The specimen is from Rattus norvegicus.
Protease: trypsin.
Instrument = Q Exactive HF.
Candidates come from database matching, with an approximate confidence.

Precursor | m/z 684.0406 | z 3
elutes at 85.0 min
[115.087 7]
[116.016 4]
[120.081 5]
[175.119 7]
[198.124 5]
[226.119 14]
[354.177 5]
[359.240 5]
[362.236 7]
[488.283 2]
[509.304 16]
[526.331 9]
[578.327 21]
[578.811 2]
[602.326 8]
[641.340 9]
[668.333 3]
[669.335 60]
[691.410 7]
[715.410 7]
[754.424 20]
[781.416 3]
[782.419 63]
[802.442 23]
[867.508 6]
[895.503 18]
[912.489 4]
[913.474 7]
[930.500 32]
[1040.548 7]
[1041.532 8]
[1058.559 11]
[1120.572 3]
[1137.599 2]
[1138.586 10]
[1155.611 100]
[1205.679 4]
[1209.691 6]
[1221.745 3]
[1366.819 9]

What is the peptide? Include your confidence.
[TMTpro]-GFC[Carbamidomethyl]LIPQQSINEAIR, probability 99%

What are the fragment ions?
120.08 = immonium F, 175.12 = y1, 198.12 = internal-PQ-CO, 226.12 = internal-PQ, 354.18 = internal-PQQ, 359.24 = y3, 362.24 = b1, 488.28 = y4, 509.30 = b2, 602.33 = y5, 641.34 = a3, 668.33 = internal-PQQSIN, 669.34 = b3, 715.41 = y6, 754.42 = a4, 782.42 = b4, 802.44 = y7, 867.51 = a5, 895.50 = b5, 912.49 = y8-H2O, 913.47 = y8-NH3, 930.50 = y8, 1040.55 = y9-H2O, 1041.53 = y9-NH3, 1058.56 = y9, 1137.60 = y10-H2O, 1138.59 = y10-NH3, 1155.61 = y10

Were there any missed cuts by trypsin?
It has none.

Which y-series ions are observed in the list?
y1, y3, y4, y5, y6, y7, y8, y9 and y10.

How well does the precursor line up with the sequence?
m/z calculated: 684.0407. Resulting error: -0.1 ppm.